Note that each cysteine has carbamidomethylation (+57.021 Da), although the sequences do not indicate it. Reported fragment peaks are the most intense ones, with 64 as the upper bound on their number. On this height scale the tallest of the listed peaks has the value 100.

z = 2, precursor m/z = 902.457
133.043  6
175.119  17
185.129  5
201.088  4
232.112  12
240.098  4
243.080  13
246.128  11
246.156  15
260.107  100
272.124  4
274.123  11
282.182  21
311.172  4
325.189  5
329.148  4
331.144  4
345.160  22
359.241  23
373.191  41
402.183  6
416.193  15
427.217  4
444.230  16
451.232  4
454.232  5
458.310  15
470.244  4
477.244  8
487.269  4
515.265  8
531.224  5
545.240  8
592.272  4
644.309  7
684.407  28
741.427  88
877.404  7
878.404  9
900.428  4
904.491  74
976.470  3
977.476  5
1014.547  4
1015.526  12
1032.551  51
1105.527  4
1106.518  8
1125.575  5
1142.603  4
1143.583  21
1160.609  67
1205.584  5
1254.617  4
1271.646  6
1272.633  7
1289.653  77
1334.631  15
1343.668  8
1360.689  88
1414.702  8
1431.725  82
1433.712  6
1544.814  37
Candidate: VCIAAEQQYGPEVLAR
Reliability: confident
Molecular formula: C78H126N22O25S
Calculated mass: 1802.8985 Da
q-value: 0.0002
From protein: DSBA-like thioredoxin domain protein (SRIMR7_26945, A0ABY3Z649)
Neutral mass: 1802.899 Da
Fragment annotation: 175.119 y1 +R, 246.156 y2 +A, 359.241 y3 +L, 458.310 y4 +V, 684.407 y6 +PE, 741.427 y7 +G, 904.491 y8 +Y, 1032.551 y9 +Q, 1160.609 y10 +Q, 1289.653 y11 +E, 1360.689 y12 +A, 1431.725 y13 +A, 1544.814 y14 +I, 260.107 b2 +VC, 373.191 b3 +I, 444.230 b4 +A, 515.265 b5 +A, 644.309 b6 +E, 900.428 b8 +QQ, 1014.547 y9-H2O, 1015.526 y9-NH3, 1142.603 y10-H2O, 1143.583 y10-NH3, 1271.646 y11-H2O, 1272.633 y11-NH3, 1343.668 y12-NH3, 1414.702 y13-NH3, 232.112 a2, 487.269 a5, 185.129 int IA, 201.088 int AE, 246.128 int CI-CO, 272.124 int AAE, 274.123 int CI, 329.148 int AEQ, 345.160 int CIA, 133.043 imm(C(cam))

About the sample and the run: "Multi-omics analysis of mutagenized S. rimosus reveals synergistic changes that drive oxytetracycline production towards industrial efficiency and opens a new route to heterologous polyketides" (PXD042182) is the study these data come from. Taxon: Streptomyces rimosus subsp. rimosus. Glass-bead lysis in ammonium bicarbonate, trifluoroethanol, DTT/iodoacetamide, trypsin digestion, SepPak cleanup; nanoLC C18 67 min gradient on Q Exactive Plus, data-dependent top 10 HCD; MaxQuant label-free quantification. Digested with trypsin. Fragment m/z values are singly charged equivalents where a charge could be assigned, and as recorded otherwise.